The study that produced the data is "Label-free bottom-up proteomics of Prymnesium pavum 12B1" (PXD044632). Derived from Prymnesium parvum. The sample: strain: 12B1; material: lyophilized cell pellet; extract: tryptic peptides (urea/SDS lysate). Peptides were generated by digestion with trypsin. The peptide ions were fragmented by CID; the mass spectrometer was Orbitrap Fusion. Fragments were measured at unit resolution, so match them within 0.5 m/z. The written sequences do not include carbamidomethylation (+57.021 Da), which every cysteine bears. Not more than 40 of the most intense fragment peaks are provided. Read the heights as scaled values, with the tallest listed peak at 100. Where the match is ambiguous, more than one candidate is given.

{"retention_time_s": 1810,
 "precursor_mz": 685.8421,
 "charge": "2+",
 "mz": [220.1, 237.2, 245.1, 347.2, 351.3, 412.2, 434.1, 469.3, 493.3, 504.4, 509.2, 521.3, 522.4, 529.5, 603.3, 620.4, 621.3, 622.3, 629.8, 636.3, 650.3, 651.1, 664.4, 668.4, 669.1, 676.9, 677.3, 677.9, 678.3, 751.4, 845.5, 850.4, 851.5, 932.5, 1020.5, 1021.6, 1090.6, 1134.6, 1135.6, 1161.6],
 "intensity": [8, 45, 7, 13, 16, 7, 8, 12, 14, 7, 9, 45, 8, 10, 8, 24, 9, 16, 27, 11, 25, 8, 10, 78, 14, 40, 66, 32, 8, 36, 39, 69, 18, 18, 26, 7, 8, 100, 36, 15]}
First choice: VHNGIVTSEQMR (prob. 0.99)
Chemical formula: C56H95N19O19S; Precursor mass error: -5.5 ppm; Matched intensity: 63%; Cleavages seen: 7 of 11; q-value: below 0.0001; Source protein: Ferredoxin--nitrite reductase, chloroplastic (AB1Y20_004709, A0AB34IXA9); Protein positions: 146-157
Fragment annotation: b2-NH3 220.1, b2 237.2, b3 351.3, y3 434.1, b9++ 469.3, a5 493.3, b5-NH3 504.4, b5 521.3, b5 isotope 522.4, b6-NH3 603.3, b6 620.4, b6 isotope 621.3, y11++ 636.3, y5 650.3, y5 isotope 651.1, prec-H2O++ 677.3, y6 751.4, y7 850.4, y7 isotope 851.5, y9 1020.5, y9 isotope 1021.6, y10 1134.6, y10 isotope 1135.6